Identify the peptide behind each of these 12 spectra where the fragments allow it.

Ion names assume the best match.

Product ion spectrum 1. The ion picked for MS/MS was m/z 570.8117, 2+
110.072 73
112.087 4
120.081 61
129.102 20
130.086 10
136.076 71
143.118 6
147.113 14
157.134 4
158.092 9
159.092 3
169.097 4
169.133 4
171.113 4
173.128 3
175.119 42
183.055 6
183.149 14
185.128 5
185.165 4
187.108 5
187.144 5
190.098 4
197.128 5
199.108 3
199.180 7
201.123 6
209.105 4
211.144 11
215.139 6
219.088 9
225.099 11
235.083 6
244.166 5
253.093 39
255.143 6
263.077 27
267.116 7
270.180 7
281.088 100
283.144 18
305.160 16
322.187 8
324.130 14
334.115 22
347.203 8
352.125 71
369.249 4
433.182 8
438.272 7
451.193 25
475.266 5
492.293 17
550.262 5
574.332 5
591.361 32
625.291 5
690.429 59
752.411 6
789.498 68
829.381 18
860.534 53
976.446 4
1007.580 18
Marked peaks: y1 +R 175.119, y2 +F 322.187, y4 +GI 492.293, y5 +V 591.361, y6 +V 690.429, y7 +V 789.498, y8 +A 860.534, b2 +(fo)-DH 281.088, b3 +A 352.125, b4 +V 451.193, b5 +V 550.262, y1-NH3 158.092, y2-NH3 305.160, y4-NH3 475.266, y5-NH3 574.332, b2-H2O 263.077, b3-H2O 334.115, b4-H2O 433.182, a2 253.093, a3 324.130, int(AV-CO) 143.118, int(AV) 171.113, int(AVV) 270.180, int(AVVV) 369.249, imm(H) 110.072, imm(R-NH3) 112.087, imm(F) 120.081
Ranking: {"(fo)-DHAVVVGIFR": 0.80}
Precursor neutral mass: 1139.609 Da

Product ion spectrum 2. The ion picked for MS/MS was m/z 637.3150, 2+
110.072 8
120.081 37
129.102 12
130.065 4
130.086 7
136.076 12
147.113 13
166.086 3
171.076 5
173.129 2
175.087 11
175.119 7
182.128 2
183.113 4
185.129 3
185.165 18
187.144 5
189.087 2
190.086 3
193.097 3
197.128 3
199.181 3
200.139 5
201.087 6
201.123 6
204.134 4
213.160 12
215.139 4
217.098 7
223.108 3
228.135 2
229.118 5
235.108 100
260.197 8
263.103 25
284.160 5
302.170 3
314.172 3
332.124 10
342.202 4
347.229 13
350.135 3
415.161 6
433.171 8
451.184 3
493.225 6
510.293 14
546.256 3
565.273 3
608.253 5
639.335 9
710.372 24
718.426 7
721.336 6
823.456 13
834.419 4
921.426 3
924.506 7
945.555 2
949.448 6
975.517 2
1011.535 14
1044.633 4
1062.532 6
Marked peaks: y1 +K 147.113, y2 +L 260.197, y3 +S 347.229, y4 +Y 510.293, y5 +E 639.335, y6 +A 710.372, y7 +L 823.456, y8 +T 924.506, y9 +S 1011.535, b2 +DF 263.103, b3 +S 350.135, b4 +T 451.184, y1-H2O 129.102, y1-NH3 130.086, b3-H2O 332.124, b4-H2O 433.171, b5-H2O 546.256, a2 235.108, int(ST-H2O) 171.076, int(SL-CO) 173.129, int(SL-H2O) 183.113, int(LA) 185.129, int(TL-CO) 187.144, int(ST) 189.087, int(TL-H2O) 197.128, int(AE) 201.087, int(SL) 201.123, int(TL) 215.139, int(STL-H2O) 284.160, int(STL) 302.170, int(LAE) 314.172, imm(F) 120.081, imm(Y) 136.076
Ranking: {"DFSTLAEYSLK": 0.90}
Modified residues: none | Precursor mass error: -6.5 ppm | Precursor neutral mass: 1272.615 Da

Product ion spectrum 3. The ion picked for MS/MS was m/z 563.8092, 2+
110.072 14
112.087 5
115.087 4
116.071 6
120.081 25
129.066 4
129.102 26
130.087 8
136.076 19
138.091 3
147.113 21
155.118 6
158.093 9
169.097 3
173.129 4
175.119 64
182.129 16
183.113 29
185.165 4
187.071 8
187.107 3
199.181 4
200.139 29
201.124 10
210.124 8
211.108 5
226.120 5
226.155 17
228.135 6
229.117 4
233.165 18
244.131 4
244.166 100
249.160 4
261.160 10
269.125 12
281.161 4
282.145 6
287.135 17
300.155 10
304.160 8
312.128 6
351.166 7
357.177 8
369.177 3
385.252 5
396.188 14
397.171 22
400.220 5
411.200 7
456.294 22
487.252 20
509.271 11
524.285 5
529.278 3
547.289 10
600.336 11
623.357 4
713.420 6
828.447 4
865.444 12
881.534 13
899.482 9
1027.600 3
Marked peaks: y1 +K 147.113, y2 +P 244.166, y5 +GAD 487.252, y5++ 244.131, y6 +I 600.336, y7 +L 713.420, y8 +D 828.447, y9 +A 899.482, b2 +QV 228.135, y1-H2O 129.102, y1-NH3 130.087, y2-H2O 226.155, b2-H2O 210.124, b2-NH3 211.108, b3-H2O 281.161, b3-NH3 282.145, b4-H2O 396.188, b4-NH3 397.171, b5-H2O 509.271, b9-H2O 865.444, a2 200.139, int(ADL) 300.155, int(IGAD) 357.177
Ranking: {"QVADLIGADPK": 0.99}
Modified residues: none | Precursor mass error: +0.8 ppm | Precursor neutral mass: 1125.604 Da

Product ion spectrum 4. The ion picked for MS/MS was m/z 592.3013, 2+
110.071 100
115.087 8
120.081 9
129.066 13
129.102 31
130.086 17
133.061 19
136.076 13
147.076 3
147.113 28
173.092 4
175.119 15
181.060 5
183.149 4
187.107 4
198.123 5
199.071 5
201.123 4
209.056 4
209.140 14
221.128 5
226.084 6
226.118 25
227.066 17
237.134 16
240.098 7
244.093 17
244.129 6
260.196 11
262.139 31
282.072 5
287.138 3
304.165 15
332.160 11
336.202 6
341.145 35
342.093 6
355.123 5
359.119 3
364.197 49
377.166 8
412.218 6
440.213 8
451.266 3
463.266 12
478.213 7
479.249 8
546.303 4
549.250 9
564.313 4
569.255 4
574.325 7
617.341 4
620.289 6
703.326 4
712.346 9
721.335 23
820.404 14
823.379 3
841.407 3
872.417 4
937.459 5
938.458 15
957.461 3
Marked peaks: y1 +K 147.113, y2 +D 262.139, y3 +D 377.166, y4 +T 478.213, y5 +A 549.250, y6 +A 620.289, y7 +T 721.335, y8 +V 820.404, y9 +H 957.461, b3 +(fo)-VVH 364.197, b4 +V 463.266, b5 +T 564.313, y1-H2O 129.102, y1-NH3 130.086, y2-H2O 244.129, y7-H2O 703.326, b5-H2O 546.303, b6-H2O 617.341, a3 336.202, int(TA) 173.092, int(VT) 201.123, int(VH-CO) 209.140, int(VH) 237.134, imm(H) 110.071
Ranking: {"(fo)-VVHVTAATDDK": 0.90}
Modified residues: formylation on the N-terminus | Precursor mass error: -0.0 ppm | Precursor neutral mass: 1182.588 Da

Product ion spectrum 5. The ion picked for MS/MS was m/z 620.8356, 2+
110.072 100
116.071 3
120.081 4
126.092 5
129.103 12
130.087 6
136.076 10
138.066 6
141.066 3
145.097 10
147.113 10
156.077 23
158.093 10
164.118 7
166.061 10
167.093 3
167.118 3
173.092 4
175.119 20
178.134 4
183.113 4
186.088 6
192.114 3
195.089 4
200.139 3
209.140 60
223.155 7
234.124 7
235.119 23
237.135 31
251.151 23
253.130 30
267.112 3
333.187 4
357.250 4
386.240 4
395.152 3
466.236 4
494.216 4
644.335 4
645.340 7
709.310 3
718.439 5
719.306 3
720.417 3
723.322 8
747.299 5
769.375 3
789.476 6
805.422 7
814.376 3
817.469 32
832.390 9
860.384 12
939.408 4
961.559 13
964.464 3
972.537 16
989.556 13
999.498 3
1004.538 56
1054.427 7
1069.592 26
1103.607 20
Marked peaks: y1 +R 175.119, y9 1004.538, y10 +V 1103.607, b2 +HV 237.135, y1-NH3 158.093, a2 209.140, imm(H) 110.072
Ranking: {"HVGETVTTLQR": 0.40}
Precursor neutral mass: 1239.657 Da

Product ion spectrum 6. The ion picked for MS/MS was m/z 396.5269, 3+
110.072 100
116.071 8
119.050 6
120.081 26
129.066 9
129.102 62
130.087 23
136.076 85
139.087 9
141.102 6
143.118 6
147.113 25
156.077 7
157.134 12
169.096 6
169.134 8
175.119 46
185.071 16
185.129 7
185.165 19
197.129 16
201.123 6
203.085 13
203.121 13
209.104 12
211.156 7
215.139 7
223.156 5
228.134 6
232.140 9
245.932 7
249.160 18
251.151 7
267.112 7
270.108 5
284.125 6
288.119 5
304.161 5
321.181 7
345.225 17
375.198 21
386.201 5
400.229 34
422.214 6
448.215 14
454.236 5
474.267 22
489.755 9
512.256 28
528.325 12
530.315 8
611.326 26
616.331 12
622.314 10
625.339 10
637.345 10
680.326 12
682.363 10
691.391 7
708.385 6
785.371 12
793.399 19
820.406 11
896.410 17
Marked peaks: y1 +R 175.119, y2 +G 232.140, y3 +L 345.225, y4 +E 474.267, y5 +H 611.326, y6 +A 682.363, y7-NH3 793.399, y9-NH3++ 512.256, imm(H) 110.072
Ranking: {"M(ox)MVQAHELGR": 0.60, "MM(ox)VQAHELGR": 0.35}
The site of the modification is ambiguous.
Precursor neutral mass: 1186.559 Da

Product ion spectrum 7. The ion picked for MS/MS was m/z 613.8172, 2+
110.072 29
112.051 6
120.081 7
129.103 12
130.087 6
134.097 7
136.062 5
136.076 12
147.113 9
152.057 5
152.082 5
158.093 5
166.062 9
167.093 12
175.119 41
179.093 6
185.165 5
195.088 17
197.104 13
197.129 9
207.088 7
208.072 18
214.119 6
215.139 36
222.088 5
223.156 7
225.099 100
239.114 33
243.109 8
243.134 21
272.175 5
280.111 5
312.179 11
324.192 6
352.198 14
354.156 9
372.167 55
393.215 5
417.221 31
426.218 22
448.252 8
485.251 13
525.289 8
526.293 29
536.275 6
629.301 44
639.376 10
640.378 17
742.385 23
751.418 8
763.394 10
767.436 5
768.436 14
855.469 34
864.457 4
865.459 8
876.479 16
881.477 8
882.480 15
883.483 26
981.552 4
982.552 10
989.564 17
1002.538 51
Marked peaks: y1 +R 175.119, y3 +NQ 417.221, y5 +PN(deam) 629.301, y6 +L 742.385, y7 +L 855.469, y8 +F 1002.538, b2 +SH 225.099, b3 +F 372.167, b4 +L 485.251, y1-NH3 158.093, b2-H2O 207.088, b3-H2O 354.156, a2 197.104, int(NQ) 243.109, imm(H) 110.072, imm(F) 120.081
Ranking: {"SHFLLPN(deam)NQR": 0.98}
Modified residues: deamidation on N7 | Precursor mass error: -0.4 ppm | Precursor neutral mass: 1225.620 Da

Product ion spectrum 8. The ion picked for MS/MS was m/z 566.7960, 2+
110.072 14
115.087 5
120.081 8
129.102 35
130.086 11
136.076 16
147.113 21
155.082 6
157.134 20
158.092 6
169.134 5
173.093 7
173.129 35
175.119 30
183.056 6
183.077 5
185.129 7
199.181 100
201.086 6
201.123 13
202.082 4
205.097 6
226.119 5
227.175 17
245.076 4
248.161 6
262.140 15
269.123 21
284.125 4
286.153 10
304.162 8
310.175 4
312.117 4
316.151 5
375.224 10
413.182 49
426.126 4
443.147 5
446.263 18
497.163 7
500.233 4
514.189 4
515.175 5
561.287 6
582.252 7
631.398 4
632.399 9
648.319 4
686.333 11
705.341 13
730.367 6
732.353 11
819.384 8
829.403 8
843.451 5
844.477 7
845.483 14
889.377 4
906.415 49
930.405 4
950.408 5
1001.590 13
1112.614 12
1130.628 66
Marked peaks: y1 +K 147.113, y2 +D 262.140, y3 +L 375.224, y4 +A 446.263, y5 +D 561.287, y6 +S 648.319, y7 +G 705.341, y8 +N 819.384, y9 +S 906.415, b2 +LI 227.175, y1-H2O 129.102, y1-NH3 130.086, y6-NH3++ 316.151, a2 199.181
Ranking: {"LISNGSDALDK": 0.99}
Modified residues: none | Precursor mass error: +0.2 ppm | Precursor neutral mass: 1131.577 Da

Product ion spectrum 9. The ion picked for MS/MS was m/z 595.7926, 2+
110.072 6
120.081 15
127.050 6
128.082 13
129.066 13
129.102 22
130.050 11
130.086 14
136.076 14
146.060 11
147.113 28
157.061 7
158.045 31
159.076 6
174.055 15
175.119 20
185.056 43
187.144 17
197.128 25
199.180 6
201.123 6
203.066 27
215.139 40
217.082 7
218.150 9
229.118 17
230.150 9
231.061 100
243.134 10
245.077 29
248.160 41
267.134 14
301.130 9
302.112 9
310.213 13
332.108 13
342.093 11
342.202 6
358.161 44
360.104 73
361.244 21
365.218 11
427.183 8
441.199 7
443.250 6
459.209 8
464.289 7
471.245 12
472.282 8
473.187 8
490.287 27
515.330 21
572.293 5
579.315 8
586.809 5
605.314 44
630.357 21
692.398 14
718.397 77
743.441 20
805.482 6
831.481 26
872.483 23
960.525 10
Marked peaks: y1 +K 147.113, y2 +T 248.160, y3 +L 361.244, y4 +E 490.287, y5 +D 605.314, y6 +I 718.397, y7 +I 831.481, y8 +E 960.525, b2 +N(deam)D 231.061, b3 +E 360.104, b4 +I 473.187, y1-H2O 129.102, y1-NH3 130.086, y2-H2O 230.150, b3-H2O 342.093, a2 203.066, a3 332.108, int(LT-CO) 187.144, int(LT-H2O) 197.128, int(ID-CO) 201.123, int(LT) 215.139, int(DE-CO) 217.082, int(ID) 229.118, int(EI) 243.134, int(DE) 245.077, int(IID) 342.202, int(DEI) 358.161, int(DELT) 459.209, int(DEII) 471.245
Ranking: {"N(deam)DEIIDELTK": 0.98}
Modified residues: deamidation on N1 | Precursor mass error: -0.6 ppm | Precursor neutral mass: 1189.571 Da

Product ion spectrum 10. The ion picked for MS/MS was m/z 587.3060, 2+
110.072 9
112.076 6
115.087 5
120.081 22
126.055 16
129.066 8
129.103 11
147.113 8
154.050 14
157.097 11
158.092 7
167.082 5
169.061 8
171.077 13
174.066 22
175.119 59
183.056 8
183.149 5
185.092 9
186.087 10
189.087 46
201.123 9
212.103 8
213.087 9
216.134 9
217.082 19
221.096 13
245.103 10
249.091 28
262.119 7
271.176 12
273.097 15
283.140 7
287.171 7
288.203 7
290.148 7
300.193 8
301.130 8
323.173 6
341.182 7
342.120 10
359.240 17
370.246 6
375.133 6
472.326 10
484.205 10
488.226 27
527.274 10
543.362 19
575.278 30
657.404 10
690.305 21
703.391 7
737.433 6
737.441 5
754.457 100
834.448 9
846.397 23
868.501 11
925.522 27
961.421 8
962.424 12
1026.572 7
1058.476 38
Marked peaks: y1 +R 175.119, y2 +L 288.203, y3 +A 359.240, y4 +L 472.326, y5 +A 543.362, y6 +N 657.404, y7 +P 754.457, y8 +N 868.501, y9 +G 925.522, y10 +T 1026.572, b2 +M(ox)T 249.091, y1-NH3 158.092, y2-NH3 271.176, y7-NH3 737.433, b2-CH4SO 185.092, a2 221.096, int(PNA) 283.140
Ranking: {"M(ox)TGNPNALALR": 0.99}
Modified residues: oxidation on M1 | Precursor mass error: +0.2 ppm | Precursor neutral mass: 1172.597 Da

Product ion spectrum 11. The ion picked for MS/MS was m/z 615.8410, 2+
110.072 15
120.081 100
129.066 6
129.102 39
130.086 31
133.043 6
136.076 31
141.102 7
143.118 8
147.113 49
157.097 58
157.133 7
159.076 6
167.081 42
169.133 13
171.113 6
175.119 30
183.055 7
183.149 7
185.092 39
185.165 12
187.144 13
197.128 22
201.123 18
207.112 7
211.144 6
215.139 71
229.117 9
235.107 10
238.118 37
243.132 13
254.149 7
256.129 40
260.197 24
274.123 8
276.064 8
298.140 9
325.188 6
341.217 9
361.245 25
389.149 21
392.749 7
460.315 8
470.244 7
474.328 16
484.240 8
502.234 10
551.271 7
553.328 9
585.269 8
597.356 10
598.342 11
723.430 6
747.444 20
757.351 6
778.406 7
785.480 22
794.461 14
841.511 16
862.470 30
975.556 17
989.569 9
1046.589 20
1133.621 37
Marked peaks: y1 +K 147.113, y2 +L 260.197, y3 +T 361.245, y4 +L 474.328, y6 +C(cam)L 747.444, y7 +D 862.470, y8 +L 975.556, y9 +A 1046.589, y10 +S 1133.621, b2 +PS 185.092, b3 +A 256.129, b5 +LD 484.240, b7 +C(cam)L 757.351, y1-H2O 129.102, y1-NH3 130.086, b2-H2O 167.081, b3-H2O 238.118, a2 157.097, int(SA) 159.076, int(LT-CO) 187.144, int(LT-H2O) 197.128, int(LD-CO) 201.123, int(LT) 215.139, int(LD) 229.117, int(C(cam)L) 274.123, int(DC(cam)) 276.064, int(LDC(cam)) 389.149, int(LDC(cam)L) 502.234, imm(C(cam)) 133.043
Ranking: {"PSALDC(cam)LLTLK": 0.99}
Modified residues: carbamidomethylation on C6 | Precursor mass error: -1.2 ppm | Precursor neutral mass: 1229.667 Da

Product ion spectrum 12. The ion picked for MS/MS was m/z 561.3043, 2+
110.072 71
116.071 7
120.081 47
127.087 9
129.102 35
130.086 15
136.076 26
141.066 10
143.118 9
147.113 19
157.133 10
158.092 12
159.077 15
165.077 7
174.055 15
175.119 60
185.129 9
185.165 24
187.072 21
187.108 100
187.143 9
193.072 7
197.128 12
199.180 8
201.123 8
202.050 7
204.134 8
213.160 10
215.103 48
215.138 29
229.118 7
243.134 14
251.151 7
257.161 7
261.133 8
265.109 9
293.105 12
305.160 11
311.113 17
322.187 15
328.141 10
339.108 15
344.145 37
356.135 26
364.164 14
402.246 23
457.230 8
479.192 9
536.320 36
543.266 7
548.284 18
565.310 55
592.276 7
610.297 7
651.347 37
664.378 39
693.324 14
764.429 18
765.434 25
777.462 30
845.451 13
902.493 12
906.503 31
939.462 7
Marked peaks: y1 +R 175.119, y4 +GAV 402.246, y5 +Y 565.310, y6 +V 664.378, y7 +L 777.462, y8 +E 906.503, b2 +DV 215.103, b3 +E 344.145, b4 +L 457.230, y1-NH3 158.092, y2-NH3 257.161, y5-NH3 548.284, a2 187.108, imm(Y) 136.076
Ranking: {"DVELVYGAVR via the M+1 peak": 0.99}
Modified residues: none | Precursor neutral mass: 1120.594 Da (M+1 peak)

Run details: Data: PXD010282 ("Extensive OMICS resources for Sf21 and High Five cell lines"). Species in the dataset: Spodoptera frugiperda and Trichoplusia ni. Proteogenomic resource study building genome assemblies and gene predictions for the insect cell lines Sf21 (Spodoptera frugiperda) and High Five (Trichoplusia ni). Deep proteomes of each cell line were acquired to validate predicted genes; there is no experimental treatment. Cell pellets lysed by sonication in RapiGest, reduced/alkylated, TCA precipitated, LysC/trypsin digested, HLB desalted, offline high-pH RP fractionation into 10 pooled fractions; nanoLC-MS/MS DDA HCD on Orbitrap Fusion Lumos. Protease for the digest: trypsin. The peak lists were processed by MaxQuant, which moves fragments of known charge to their 1+ m/z.